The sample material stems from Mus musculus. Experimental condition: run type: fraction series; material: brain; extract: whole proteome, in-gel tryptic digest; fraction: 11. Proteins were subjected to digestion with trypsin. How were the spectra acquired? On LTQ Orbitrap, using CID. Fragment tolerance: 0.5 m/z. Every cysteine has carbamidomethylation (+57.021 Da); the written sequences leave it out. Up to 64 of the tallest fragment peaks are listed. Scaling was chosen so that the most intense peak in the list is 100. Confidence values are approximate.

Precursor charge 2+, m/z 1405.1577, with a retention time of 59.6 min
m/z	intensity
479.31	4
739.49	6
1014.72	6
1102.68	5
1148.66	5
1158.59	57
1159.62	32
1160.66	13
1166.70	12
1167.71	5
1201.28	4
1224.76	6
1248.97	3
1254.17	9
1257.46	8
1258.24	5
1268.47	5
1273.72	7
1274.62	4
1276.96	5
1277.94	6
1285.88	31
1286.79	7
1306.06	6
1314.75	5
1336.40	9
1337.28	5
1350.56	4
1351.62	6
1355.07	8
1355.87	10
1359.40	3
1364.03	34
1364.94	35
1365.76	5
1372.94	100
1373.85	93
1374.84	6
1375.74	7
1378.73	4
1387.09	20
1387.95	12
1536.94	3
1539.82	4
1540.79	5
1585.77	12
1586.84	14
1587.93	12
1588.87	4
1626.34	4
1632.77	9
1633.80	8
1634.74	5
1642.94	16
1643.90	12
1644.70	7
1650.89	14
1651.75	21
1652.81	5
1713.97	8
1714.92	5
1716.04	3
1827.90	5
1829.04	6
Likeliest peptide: HTGPGILSM(ox)ANAGPNTN(deam)GSQFFICTAK picked at isotope +1, 0.65; alternatively HTGPGILSM(ox)AN(deam)AGPNTN(deam)GSQFFICTAK, 0.10; alternatively HTGPGILSM(ox)ANAGPN(deam)TN(deam)GSQFFICTAK, 0.05
Measured neutral mass: 2808.301 Da (M+1 peak)
Peaks accounted for (top candidate): 479.31: y4 | 739.49: y6 | 1014.72: y8 | 1148.66: b12-18 | 1158.59: y10 | 1159.62: y10 13C | 1166.70: b12 | 1167.71: b12 13C | 1257.46: y24(2+) | 1273.72: y11 | 1274.62: y11 13C | 1285.88: y25(2+) | 1336.40: y26(2+) | 1585.77: y14 | 1586.84: y14 13C | 1632.77: b17-18 | 1642.94: y15 | 1643.90: y15 13C | 1650.89: b17 | 1713.97: y16 | 1714.92: y16 13C | 1827.90: y17 | 1829.04: y17 13C